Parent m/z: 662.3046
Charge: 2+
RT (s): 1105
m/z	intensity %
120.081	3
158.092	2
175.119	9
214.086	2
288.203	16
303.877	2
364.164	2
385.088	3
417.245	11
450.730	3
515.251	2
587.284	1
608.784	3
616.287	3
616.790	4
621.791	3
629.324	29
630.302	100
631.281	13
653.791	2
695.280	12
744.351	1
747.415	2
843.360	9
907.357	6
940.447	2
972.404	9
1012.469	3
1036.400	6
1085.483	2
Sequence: FM[Oxidation]ERDPDELR (confidence 99%)
Modifications: oxidation on M2
Formula: C55H86N16O20S
Explained intensity: 91%
Bonds covered: 7 of 9
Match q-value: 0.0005
Residues whose order the peaks leave open: F1-M2, P6-D7
Fragment matches: 120.081 -> F immonium; 158.092 -> y1-17; 175.119 -> y1; 288.203 -> y2; 364.164 -> y6-17^2; 417.245 -> y3; 450.730 -> y7^2; 515.251 -> y8^2; 629.324 -> y5; 630.302 -> prec-64^2; 631.281 -> b5-64; 653.791 -> prec-17^2; 695.280 -> b5; 744.351 -> y6; 843.360 -> b7-64; 907.357 -> b7; 972.404 -> b8-64; 1012.469 -> y8-17; 1036.400 -> b8; 1085.483 -> b9-64

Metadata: The biological source of the sample is Homo sapiens. Conditions of this sample: material: right atrium biopsy; clinical group: mitral valve regurgitation; fraction: 7. The proteins had been digested by trypsin. Mass spectrometer Q Exactive, fragmentation HCD.